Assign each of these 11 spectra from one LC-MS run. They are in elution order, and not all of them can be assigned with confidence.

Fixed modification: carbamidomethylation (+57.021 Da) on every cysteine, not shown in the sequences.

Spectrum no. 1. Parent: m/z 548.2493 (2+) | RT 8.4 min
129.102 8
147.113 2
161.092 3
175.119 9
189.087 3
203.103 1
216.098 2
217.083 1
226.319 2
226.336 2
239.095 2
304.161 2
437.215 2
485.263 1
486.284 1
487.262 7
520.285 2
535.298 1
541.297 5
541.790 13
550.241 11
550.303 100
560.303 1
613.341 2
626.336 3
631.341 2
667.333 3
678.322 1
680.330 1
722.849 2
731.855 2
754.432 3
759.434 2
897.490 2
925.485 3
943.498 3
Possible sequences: {"ESTTSEQSAR": "possible"}
Identified fragments:
129.102 8 n/a
147.113 2 n/a
161.092 3 n/a
175.119 9 y1
189.087 3 a2
203.103 1 n/a
216.098 2 n/a
217.083 1 b2
226.319 2 n/a
226.336 2 n/a
239.095 2 n/a
304.161 2 n/a
437.215 2 n/a
485.263 1 n/a
486.284 1 n/a
487.262 7 n/a
520.285 2 n/a
535.298 1 n/a
541.297 5 n/a
541.790 13 n/a
550.241 11 n/a
550.303 100 n/a
560.303 1 n/a
613.341 2 n/a
626.336 3 n/a
631.341 2 n/a
667.333 3 n/a
678.322 1 n/a
680.330 1 n/a
722.849 2 n/a
731.855 2 n/a
754.432 3 n/a
759.434 2 n/a
897.490 2 n/a
925.485 3 n/a
943.498 3 n/a

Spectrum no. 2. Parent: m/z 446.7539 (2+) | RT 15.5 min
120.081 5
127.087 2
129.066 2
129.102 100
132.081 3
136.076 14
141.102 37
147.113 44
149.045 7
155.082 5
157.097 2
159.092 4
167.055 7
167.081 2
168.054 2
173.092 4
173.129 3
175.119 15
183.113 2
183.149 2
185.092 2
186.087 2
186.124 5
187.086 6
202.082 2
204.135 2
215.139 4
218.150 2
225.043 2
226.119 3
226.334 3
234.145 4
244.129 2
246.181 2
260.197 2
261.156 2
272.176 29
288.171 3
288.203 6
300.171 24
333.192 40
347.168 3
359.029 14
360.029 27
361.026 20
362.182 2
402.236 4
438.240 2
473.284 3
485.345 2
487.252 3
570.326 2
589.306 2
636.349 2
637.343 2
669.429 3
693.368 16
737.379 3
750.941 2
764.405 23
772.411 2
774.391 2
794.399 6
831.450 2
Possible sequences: {"KAGYLNAR": "probable"}
Error: +0.7 ppm; Share of listed intensity explained: 14%; Backbone bonds with an ion: 5 of 7; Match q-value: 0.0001; Order not shown by the fragments: L5-A7
Identified fragments:
120.081 5 n/a
127.087 2 n/a
129.066 2 n/a
129.102 100 n/a
132.081 3 n/a
136.076 14 Imm-Y
141.102 37 n/a
147.113 44 n/a
149.045 7 n/a
155.082 5 n/a
157.097 2 n/a
159.092 4 n/a
167.055 7 n/a
167.081 2 n/a
168.054 2 n/a
173.092 4 n/a
173.129 3 n/a
175.119 15 y1
183.113 2 b2-17
183.149 2 n/a
185.092 2 n/a
186.087 2 n/a
186.124 5 n/a
187.086 6 n/a
202.082 2 n/a
204.135 2 n/a
215.139 4 n/a
218.150 2 n/a
225.043 2 n/a
226.119 3 n/a
226.334 3 n/a
234.145 4 n/a
244.129 2 n/a
246.181 2 n/a
260.197 2 n/a
261.156 2 n/a
272.176 29 n/a
288.171 3 n/a
288.203 6 n/a
300.171 24 n/a
333.192 40 n/a
347.168 3 n/a
359.029 14 n/a
360.029 27 n/a
361.026 20 n/a
362.182 2 n/a
402.236 4 n/a
438.240 2 p-17^2
473.284 3 y4
485.345 2 n/a
487.252 3 n/a
570.326 2 n/a
589.306 2 n/a
636.349 2 y5
637.343 2 n/a
669.429 3 n/a
693.368 16 y6
737.379 3 n/a
750.941 2 n/a
764.405 23 y7
772.411 2 n/a
774.391 2 n/a
794.399 6 n/a
831.450 2 n/a

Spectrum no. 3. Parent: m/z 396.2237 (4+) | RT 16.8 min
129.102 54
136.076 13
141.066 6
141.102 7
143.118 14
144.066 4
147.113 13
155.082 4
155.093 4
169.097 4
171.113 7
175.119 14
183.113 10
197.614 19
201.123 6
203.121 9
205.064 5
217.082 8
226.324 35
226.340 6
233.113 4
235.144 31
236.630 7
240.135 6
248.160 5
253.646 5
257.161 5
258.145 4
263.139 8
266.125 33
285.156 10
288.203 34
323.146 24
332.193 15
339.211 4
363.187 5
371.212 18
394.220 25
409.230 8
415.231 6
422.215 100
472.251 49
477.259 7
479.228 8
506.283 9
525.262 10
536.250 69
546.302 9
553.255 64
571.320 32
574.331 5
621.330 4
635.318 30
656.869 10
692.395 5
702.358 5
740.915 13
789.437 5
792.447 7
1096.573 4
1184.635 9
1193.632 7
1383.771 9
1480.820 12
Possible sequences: {"TPAKEEAKRPADIR": "confident"}
Error: +1.4 ppm; Share of listed intensity explained: 16%; Backbone bonds with an ion: 7 of 13; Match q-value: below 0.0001; Order not shown by the fragments: E5-R9, P10-D12
Identified fragments:
129.102 54 n/a
136.076 13 n/a
141.066 6 n/a
141.102 7 n/a
143.118 14 n/a
144.066 4 n/a
147.113 13 n/a
155.082 4 n/a
155.093 4 n/a
169.097 4 n/a
171.113 7 a2
175.119 14 y1
183.113 10 n/a
197.614 19 n/a
201.123 6 n/a
203.121 9 n/a
205.064 5 n/a
217.082 8 n/a
226.324 35 n/a
226.340 6 n/a
233.113 4 n/a
235.144 31 n/a
236.630 7 n/a
240.135 6 n/a
248.160 5 n/a
253.646 5 n/a
257.161 5 n/a
258.145 4 n/a
263.139 8 n/a
266.125 33 n/a
285.156 10 n/a
288.203 34 y2
323.146 24 n/a
332.193 15 n/a
339.211 4 n/a
363.187 5 n/a
371.212 18 n/a
394.220 25 n/a
409.230 8 n/a
415.231 6 n/a
422.215 100 n/a
472.251 49 n/a
477.259 7 n/a
479.228 8 n/a
506.283 9 b9^2
525.262 10 n/a
536.250 69 n/a
546.302 9 n/a
553.255 64 n/a
571.320 32 y5
574.331 5 n/a
621.330 4 n/a
635.318 30 n/a
656.869 10 y11^2
692.395 5 y12^2
702.358 5 n/a
740.915 13 y13^2
789.437 5 n/a
792.447 7 n/a
1096.573 4 n/a
1184.635 9 y10
1193.632 7 n/a
1383.771 9 y12
1480.820 12 y13

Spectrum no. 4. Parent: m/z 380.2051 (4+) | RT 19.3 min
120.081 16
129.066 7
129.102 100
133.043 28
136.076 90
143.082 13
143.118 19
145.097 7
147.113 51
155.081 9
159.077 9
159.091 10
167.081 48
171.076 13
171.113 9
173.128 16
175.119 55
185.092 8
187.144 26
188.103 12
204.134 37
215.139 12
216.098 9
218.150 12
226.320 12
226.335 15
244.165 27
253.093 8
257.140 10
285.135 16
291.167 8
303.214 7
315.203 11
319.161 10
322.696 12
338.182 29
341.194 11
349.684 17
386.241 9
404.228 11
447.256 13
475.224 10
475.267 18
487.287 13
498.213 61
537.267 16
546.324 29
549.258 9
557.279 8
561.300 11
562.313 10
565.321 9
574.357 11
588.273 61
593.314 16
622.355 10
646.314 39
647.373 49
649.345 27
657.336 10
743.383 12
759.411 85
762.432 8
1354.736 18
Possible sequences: {"YTRPTHLSCVKR": "confident"}
Error: -1.3 ppm; Share of listed intensity explained: 18%; Backbone bonds with an ion: 6 of 11; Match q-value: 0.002; Order not shown by the fragments: T2-H6, C9-V10
Identified fragments:
120.081 16 n/a
129.066 7 n/a
129.102 100 n/a
133.043 28 Imm-C(cam)
136.076 90 Imm-Y
143.082 13 n/a
143.118 19 n/a
145.097 7 n/a
147.113 51 n/a
155.081 9 n/a
159.077 9 n/a
159.091 10 n/a
167.081 48 n/a
171.076 13 n/a
171.113 9 n/a
173.128 16 n/a
175.119 55 y1
185.092 8 n/a
187.144 26 n/a
188.103 12 n/a
204.134 37 n/a
215.139 12 n/a
216.098 9 n/a
218.150 12 n/a
226.320 12 n/a
226.335 15 n/a
244.165 27 n/a
253.093 8 n/a
257.140 10 n/a
285.135 16 n/a
291.167 8 n/a
303.214 7 y2
315.203 11 n/a
319.161 10 n/a
322.696 12 n/a
338.182 29 n/a
341.194 11 n/a
349.684 17 n/a
386.241 9 n/a
404.228 11 n/a
447.256 13 n/a
475.224 10 n/a
475.267 18 n/a
487.287 13 n/a
498.213 61 n/a
537.267 16 n/a
546.324 29 n/a
549.258 9 n/a
557.279 8 n/a
561.300 11 n/a
562.313 10 y4
565.321 9 n/a
574.357 11 n/a
588.273 61 n/a
593.314 16 n/a
622.355 10 n/a
646.314 39 n/a
647.373 49 n/a
649.345 27 y5
657.336 10 n/a
743.383 12 n/a
759.411 85 n/a
762.432 8 y6
1354.736 18 y11

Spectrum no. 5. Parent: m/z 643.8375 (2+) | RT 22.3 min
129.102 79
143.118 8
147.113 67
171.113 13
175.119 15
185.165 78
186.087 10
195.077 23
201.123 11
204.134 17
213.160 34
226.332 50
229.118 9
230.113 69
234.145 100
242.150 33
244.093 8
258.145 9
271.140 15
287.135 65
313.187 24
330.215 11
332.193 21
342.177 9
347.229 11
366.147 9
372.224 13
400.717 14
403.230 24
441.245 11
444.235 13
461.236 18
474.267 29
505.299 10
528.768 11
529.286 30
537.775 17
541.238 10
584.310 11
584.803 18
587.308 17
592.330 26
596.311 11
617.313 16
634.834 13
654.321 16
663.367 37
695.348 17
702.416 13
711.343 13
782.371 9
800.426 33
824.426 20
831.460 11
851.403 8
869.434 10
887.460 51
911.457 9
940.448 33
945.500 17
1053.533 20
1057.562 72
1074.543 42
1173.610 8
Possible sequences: {"TQGLSHASSAISK": "confident"}
Error: -1.7 ppm; Share of listed intensity explained: 55%; Backbone bonds with an ion: 10 of 12; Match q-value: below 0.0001; Order not shown by the fragments: T1-Q2, S9-A10
Identified fragments:
129.102 79 y1-18
143.118 8 internal-GL-28
147.113 67 y1
171.113 13 internal-GL
175.119 15 n/a
185.165 78 n/a
186.087 10 internal-QG
195.077 23 n/a
201.123 11 internal-LS
204.134 17 n/a
213.160 34 n/a
226.332 50 n/a
229.118 9 n/a
230.113 69 b2
234.145 100 y2
242.150 33 n/a
244.093 8 n/a
258.145 9 internal-GLS
271.140 15 n/a
287.135 65 b3
313.187 24 n/a
330.215 11 n/a
332.193 21 n/a
342.177 9 n/a
347.229 11 y3
366.147 9 n/a
372.224 13 n/a
400.717 14 y8^2
403.230 24 n/a
441.245 11 n/a
444.235 13 y9^2
461.236 18 n/a
474.267 29 n/a
505.299 10 y5
528.768 11 n/a
529.286 30 y11^2
537.775 17 n/a
541.238 10 n/a
584.310 11 y12-18^2
584.803 18 y12-17^2
587.308 17 n/a
592.330 26 y6
596.311 11 n/a
617.313 16 n/a
634.834 13 p-18^2
654.321 16 n/a
663.367 37 y7
695.348 17 b7
702.416 13 n/a
711.343 13 n/a
782.371 9 n/a
800.426 33 y8
824.426 20 n/a
831.460 11 n/a
851.403 8 b9-18
869.434 10 n/a
887.460 51 y9
911.457 9 n/a
940.448 33 b10
945.500 17 n/a
1053.533 20 b11
1057.562 72 y11
1074.543 42 n/a
1173.610 8 n/a
Probably co-isolated: IVENEKINAEK, 2+, precursor 643.85. Ions: b2 213.160, y4 461.236, y6 702.416, y7 831.460, y8 945.500, y9 1074.543, y10 1173.610

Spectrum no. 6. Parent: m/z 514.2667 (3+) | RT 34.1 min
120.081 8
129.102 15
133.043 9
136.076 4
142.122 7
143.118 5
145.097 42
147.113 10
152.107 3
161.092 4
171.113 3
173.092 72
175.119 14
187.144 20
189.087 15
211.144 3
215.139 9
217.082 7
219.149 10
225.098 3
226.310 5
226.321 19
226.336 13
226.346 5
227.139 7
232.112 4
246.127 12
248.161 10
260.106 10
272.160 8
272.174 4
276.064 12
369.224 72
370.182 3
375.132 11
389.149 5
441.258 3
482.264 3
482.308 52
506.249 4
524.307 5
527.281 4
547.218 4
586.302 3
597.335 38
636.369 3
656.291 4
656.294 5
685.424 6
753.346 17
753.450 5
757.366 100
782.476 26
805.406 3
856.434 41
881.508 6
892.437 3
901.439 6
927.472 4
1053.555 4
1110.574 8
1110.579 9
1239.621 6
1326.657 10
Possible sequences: {"ITSEGGDGATKYITK": "probable"}
Error: +0.1 ppm; Share of listed intensity explained: 14%; Backbone bonds with an ion: 9 of 14; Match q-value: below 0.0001; Order not shown by the fragments: I1-T2, G6-D7, G8-A9, T10-K11, Y12-I13
Identified fragments:
120.081 8 n/a
129.102 15 y1-18
133.043 9 n/a
136.076 4 Imm-Y
142.122 7 n/a
143.118 5 n/a
145.097 42 n/a
147.113 10 y1
152.107 3 n/a
161.092 4 n/a
171.113 3 n/a
173.092 72 n/a
175.119 14 n/a
187.144 20 a2
189.087 15 n/a
211.144 3 n/a
215.139 9 b2
217.082 7 n/a
219.149 10 n/a
225.098 3 n/a
226.310 5 n/a
226.321 19 n/a
226.336 13 n/a
226.346 5 n/a
227.139 7 n/a
232.112 4 n/a
246.127 12 n/a
248.161 10 y2
260.106 10 n/a
272.160 8 n/a
272.174 4 n/a
276.064 12 n/a
369.224 72 n/a
370.182 3 n/a
375.132 11 n/a
389.149 5 n/a
441.258 3 y8^2
482.264 3 n/a
482.308 52 n/a
506.249 4 n/a
524.307 5 y4
527.281 4 y10^2
547.218 4 n/a
586.302 3 n/a
597.335 38 n/a
636.369 3 n/a
656.291 4 n/a
656.294 5 n/a
685.424 6 n/a
753.346 17 n/a
753.450 5 y6
757.366 100 n/a
782.476 26 n/a
805.406 3 n/a
856.434 41 n/a
881.508 6 y8
892.437 3 n/a
901.439 6 n/a
927.472 4 n/a
1053.555 4 y10
1110.574 8 n/a
1110.579 9 y11
1239.621 6 y12
1326.657 10 y13
Probably co-isolated: TAVCDIPPR, 2+, precursor 514.76. Ions: b2 173.092, y1 175.119, b3 272.160, y2 272.174, y3 369.224, y4 482.308, b5 547.218, y5 597.335, y6 757.366, y7 856.434, y8 927.472

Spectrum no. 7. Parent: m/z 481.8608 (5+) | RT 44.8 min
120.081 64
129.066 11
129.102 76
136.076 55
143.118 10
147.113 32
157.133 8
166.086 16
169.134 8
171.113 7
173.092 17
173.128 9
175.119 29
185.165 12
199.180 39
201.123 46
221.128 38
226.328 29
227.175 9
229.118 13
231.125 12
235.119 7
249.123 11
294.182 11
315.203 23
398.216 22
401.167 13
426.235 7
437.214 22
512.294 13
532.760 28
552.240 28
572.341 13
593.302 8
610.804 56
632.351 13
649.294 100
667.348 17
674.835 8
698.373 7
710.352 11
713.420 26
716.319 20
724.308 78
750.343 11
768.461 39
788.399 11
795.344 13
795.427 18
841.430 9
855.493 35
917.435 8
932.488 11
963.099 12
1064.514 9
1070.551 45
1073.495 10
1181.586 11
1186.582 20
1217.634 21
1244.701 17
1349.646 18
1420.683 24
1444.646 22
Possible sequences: {"QQPHQMRPSLYALSPVKEPAK": "probable"}
Error: -0.4 ppm; Share of listed intensity explained: 29%; Backbone bonds with an ion: 5 of 20; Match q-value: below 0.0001; Order not shown by the fragments: Q1-L13, P15-V16, K17-E18, P19-A20
Identified fragments:
120.081 64 n/a
129.066 11 n/a
129.102 76 y1-18
136.076 55 Imm-Y
143.118 10 n/a
147.113 32 y1
157.133 8 n/a
166.086 16 n/a
169.134 8 n/a
171.113 7 n/a
173.092 17 n/a
173.128 9 n/a
175.119 29 n/a
185.165 12 n/a
199.180 39 n/a
201.123 46 y2-17
221.128 38 n/a
226.328 29 n/a
227.175 9 n/a
229.118 13 n/a
231.125 12 n/a
235.119 7 n/a
249.123 11 n/a
294.182 11 n/a
315.203 23 y3
398.216 22 n/a
401.167 13 n/a
426.235 7 y4-18
437.214 22 n/a
512.294 13 n/a
532.760 28 n/a
552.240 28 n/a
572.341 13 y5
593.302 8 b10-18^2
610.804 56 n/a
632.351 13 n/a
649.294 100 n/a
667.348 17 n/a
674.835 8 b11-18^2
698.373 7 n/a
710.352 11 b12-18^2
713.420 26 n/a
716.319 20 n/a
724.308 78 n/a
750.343 11 n/a
768.461 39 y7
788.399 11 n/a
795.344 13 n/a
795.427 18 n/a
841.430 9 n/a
855.493 35 y8
917.435 8 n/a
932.488 11 n/a
963.099 12 n/a
1064.514 9 n/a
1070.551 45 n/a
1073.495 10 b9-17
1181.586 11 n/a
1186.582 20 b10-17
1217.634 21 n/a
1244.701 17 n/a
1349.646 18 b11-17
1420.683 24 b12-17
1444.646 22 n/a
Probably co-isolated: RYTMGDAPDFDR, 3+, precursor 481.88. Ions: y1 175.119, y3 437.214, y4 552.240, y5 649.294, b6 724.308, b7 795.344

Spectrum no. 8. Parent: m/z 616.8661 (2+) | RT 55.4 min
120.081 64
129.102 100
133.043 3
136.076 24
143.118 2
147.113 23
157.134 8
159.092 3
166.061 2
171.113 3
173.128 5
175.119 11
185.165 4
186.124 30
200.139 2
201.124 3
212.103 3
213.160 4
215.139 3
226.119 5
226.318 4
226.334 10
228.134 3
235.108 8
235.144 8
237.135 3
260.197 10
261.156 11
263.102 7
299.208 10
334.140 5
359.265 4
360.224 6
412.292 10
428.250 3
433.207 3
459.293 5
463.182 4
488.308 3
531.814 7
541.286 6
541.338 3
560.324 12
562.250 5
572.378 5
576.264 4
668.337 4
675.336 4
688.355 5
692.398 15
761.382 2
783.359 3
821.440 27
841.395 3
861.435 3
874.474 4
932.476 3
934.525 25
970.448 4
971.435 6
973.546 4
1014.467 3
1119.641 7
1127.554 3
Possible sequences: {"IGKIEGFEVLK": "confident"}
Error: +0.0 ppm; Share of listed intensity explained: 57%; Backbone bonds with an ion: 9 of 10; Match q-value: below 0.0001; Order not shown by the fragments: G6-F7
Identified fragments:
120.081 64 Imm-F
129.102 100 y1-18
133.043 3 n/a
136.076 24 n/a
143.118 2 a2
147.113 23 y1
157.134 8 n/a
159.092 3 n/a
166.061 2 n/a
171.113 3 b2
173.128 5 n/a
175.119 11 n/a
185.165 4 n/a
186.124 30 n/a
200.139 2 n/a
201.124 3 n/a
212.103 3 n/a
213.160 4 n/a
215.139 3 n/a
226.119 5 n/a
226.318 4 n/a
226.334 10 n/a
228.134 3 n/a
235.108 8 n/a
235.144 8 n/a
237.135 3 n/a
260.197 10 y2
261.156 11 n/a
263.102 7 n/a
299.208 10 b3
334.140 5 n/a
359.265 4 y3
360.224 6 n/a
412.292 10 b4
428.250 3 internal-GKIE
433.207 3 internal-GFEV
459.293 5 n/a
463.182 4 n/a
488.308 3 y4
531.814 7 y9^2
541.286 6 n/a
541.338 3 b5
560.324 12 y10^2
562.250 5 n/a
572.378 5 n/a
576.264 4 n/a
668.337 4 n/a
675.336 4 n/a
688.355 5 n/a
692.398 15 y6
761.382 2 n/a
783.359 3 n/a
821.440 27 y7
841.395 3 n/a
861.435 3 n/a
874.474 4 b8
932.476 3 n/a
934.525 25 y8
970.448 4 n/a
971.435 6 n/a
973.546 4 n/a
1014.467 3 n/a
1119.641 7 y10
1127.554 3 n/a
Probably co-isolated: FDAERPVDCSVIVVNK, 3+, precursor 616.65. Ions: y2 261.156, b2 263.102, b3 334.140, y3 360.224, y4 459.293, b4 463.182, y5 572.378

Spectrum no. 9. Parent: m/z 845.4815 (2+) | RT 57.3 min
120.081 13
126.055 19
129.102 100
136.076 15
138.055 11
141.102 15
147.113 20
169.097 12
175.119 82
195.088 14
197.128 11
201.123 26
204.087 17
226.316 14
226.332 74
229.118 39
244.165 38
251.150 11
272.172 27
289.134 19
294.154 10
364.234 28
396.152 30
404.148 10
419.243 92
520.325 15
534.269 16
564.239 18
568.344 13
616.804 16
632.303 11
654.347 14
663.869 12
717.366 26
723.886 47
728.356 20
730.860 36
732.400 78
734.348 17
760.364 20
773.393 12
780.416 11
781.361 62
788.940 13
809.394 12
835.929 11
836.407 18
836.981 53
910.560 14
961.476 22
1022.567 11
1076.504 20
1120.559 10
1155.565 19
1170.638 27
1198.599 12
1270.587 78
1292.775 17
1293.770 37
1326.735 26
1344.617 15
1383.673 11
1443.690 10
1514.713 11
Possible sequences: {"LLHGVMEQLGIARPR": "confident"}
Error: -1.4 ppm; Share of listed intensity explained: 24%; Backbone bonds with an ion: 7 of 14; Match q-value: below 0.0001; Order not shown by the fragments: G4-V5, M6-E7, Q8-R13
Identified fragments:
120.081 13 n/a
126.055 19 n/a
129.102 100 n/a
136.076 15 n/a
138.055 11 n/a
141.102 15 n/a
147.113 20 n/a
169.097 12 n/a
175.119 82 y1
195.088 14 n/a
197.128 11 n/a
201.123 26 n/a
204.087 17 n/a
226.316 14 n/a
226.332 74 n/a
229.118 39 n/a
244.165 38 n/a
251.150 11 n/a
272.172 27 y2
289.134 19 n/a
294.154 10 internal-HGV
364.234 28 b3
396.152 30 n/a
404.148 10 n/a
419.243 92 n/a
520.325 15 b5
534.269 16 n/a
564.239 18 n/a
568.344 13 n/a
616.804 16 n/a
632.303 11 n/a
654.347 14 n/a
663.869 12 y12^2
717.366 26 n/a
723.886 47 y13-17^2
728.356 20 n/a
730.860 36 n/a
732.400 78 y13^2
734.348 17 n/a
760.364 20 n/a
773.393 12 n/a
780.416 11 b7
781.361 62 n/a
788.940 13 y14^2
809.394 12 n/a
835.929 11 n/a
836.407 18 n/a
836.981 53 n/a
910.560 14 y8
961.476 22 n/a
1022.567 11 y9-17
1076.504 20 n/a
1120.559 10 n/a
1155.565 19 n/a
1170.638 27 y10
1198.599 12 n/a
1270.587 78 n/a
1292.775 17 n/a
1293.770 37 n/a
1326.735 26 y12
1344.617 15 n/a
1383.673 11 n/a
1443.690 10 n/a
1514.713 11 n/a

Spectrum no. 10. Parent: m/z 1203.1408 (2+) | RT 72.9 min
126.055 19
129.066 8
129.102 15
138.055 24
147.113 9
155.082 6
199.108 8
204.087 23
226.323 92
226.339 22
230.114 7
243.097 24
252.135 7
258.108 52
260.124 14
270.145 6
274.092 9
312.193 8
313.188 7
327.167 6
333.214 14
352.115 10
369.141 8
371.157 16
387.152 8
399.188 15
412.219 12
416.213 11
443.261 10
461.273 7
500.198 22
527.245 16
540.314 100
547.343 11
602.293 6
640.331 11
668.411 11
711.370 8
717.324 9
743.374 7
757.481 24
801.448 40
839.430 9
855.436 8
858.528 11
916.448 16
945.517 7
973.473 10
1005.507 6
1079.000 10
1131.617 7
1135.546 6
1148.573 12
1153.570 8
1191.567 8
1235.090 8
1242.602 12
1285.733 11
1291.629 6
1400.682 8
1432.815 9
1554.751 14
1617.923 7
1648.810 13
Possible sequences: {"SKEAWDAGKFANEITPITISVK": "confident"}
Error: +1.3 ppm; Share of listed intensity explained: 21%; Backbone bonds with an ion: 12 of 21; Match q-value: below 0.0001; Order not shown by the fragments: S1-A4, G8-K9, N12-I14, P16-I17, T18-I19, S20-V21
Identified fragments:
126.055 19 n/a
129.066 8 n/a
129.102 15 y1-18
138.055 24 n/a
147.113 9 y1
155.082 6 n/a
199.108 8 b2-17
204.087 23 n/a
226.323 92 n/a
226.339 22 n/a
230.114 7 n/a
243.097 24 n/a
252.135 7 n/a
258.108 52 n/a
260.124 14 n/a
270.145 6 n/a
274.092 9 n/a
312.193 8 n/a
313.188 7 n/a
327.167 6 b3-18
333.214 14 y3
352.115 10 n/a
369.141 8 n/a
371.157 16 n/a
387.152 8 n/a
399.188 15 b4-17
412.219 12 n/a
416.213 11 b4
443.261 10 n/a
461.273 7 n/a
500.198 22 n/a
527.245 16 n/a
540.314 100 n/a
547.343 11 y5
602.293 6 b5
640.331 11 n/a
668.411 11 n/a
711.370 8 n/a
717.324 9 b6
743.374 7 n/a
757.481 24 y7
801.448 40 n/a
839.430 9 n/a
855.436 8 n/a
858.528 11 y8
916.448 16 n/a
945.517 7 n/a
973.473 10 b9
1005.507 6 n/a
1079.000 10 n/a
1131.617 7 n/a
1135.546 6 n/a
1148.573 12 n/a
1153.570 8 n/a
1191.567 8 b11
1235.090 8 n/a
1242.602 12 n/a
1285.733 11 y12
1291.629 6 n/a
1400.682 8 n/a
1432.815 9 y13
1554.751 14 n/a
1617.923 7 y15
1648.810 13 b15

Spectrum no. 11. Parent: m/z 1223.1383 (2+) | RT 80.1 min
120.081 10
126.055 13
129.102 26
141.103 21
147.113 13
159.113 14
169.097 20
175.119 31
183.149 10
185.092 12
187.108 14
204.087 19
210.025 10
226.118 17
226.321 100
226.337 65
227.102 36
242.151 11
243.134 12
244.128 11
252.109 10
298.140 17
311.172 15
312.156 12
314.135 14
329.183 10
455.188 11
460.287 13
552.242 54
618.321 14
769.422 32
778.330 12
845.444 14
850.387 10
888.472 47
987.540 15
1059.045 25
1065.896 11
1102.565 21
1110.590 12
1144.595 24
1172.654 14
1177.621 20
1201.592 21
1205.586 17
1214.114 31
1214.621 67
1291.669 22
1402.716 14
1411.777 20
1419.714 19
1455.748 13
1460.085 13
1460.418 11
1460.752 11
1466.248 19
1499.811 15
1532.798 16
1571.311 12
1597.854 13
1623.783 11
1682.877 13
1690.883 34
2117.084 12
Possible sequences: {"QLSPESLGTLQFGELNLGKEER": "probable"}
Error: +3.0 ppm; Share of listed intensity explained: 32%; Backbone bonds with an ion: 10 of 21; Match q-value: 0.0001; Order not shown by the fragments: Q1-L2, P4-L7, G8-T9, G13-L15, N16-L17, G18-E21
Identified fragments:
120.081 10 Imm-F
126.055 13 n/a
129.102 26 n/a
141.103 21 n/a
147.113 13 n/a
159.113 14 n/a
169.097 20 n/a
175.119 31 y1
183.149 10 n/a
185.092 12 n/a
187.108 14 n/a
204.087 19 n/a
210.025 10 n/a
226.118 17 n/a
226.321 100 n/a
226.337 65 n/a
227.102 36 n/a
242.151 11 b2
243.134 12 n/a
244.128 11 n/a
252.109 10 n/a
298.140 17 n/a
311.172 15 b3-18
312.156 12 b3-17
314.135 14 internal-SPE
329.183 10 b3
455.188 11 n/a
460.287 13 n/a
552.242 54 n/a
618.321 14 y5
769.422 32 n/a
778.330 12 n/a
845.444 14 y7
850.387 10 n/a
888.472 47 n/a
987.540 15 n/a
1059.045 25 y19^2
1065.896 11 n/a
1102.565 21 y20^2
1110.590 12 n/a
1144.595 24 y10
1172.654 14 n/a
1177.621 20 n/a
1201.592 21 n/a
1205.586 17 n/a
1214.114 31 p-18^2
1214.621 67 p-17^2
1291.669 22 y11
1402.716 14 y12-17
1411.777 20 n/a
1419.714 19 y12
1455.748 13 n/a
1460.085 13 n/a
1460.418 11 n/a
1460.752 11 n/a
1466.248 19 n/a
1499.811 15 n/a
1532.798 16 y13
1571.311 12 n/a
1597.854 13 n/a
1623.783 11 n/a
1682.877 13 n/a
1690.883 34 y15
2117.084 12 y19

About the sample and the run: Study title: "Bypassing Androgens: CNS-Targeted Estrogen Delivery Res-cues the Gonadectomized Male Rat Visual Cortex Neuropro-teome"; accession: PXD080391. Taxon: Rattus norvegicus. The study asks how androgen deprivation by orchiectomy changes the visual cortex proteome of male Brown Norway rats. It also tests whether brain-targeted estradiol delivery from DHED prodrug eye drops reverses these changes. The discovery comparison is intact (naive) versus orchiectomized rats, n=5 each; a second set compares orchiectomized rats given DHED or vehicle eye drops for 21 days. Sample details: strain: Brown Norway; material: visual cortex. Protease used: trypsin. Instrument = Orbitrap Exploris 480.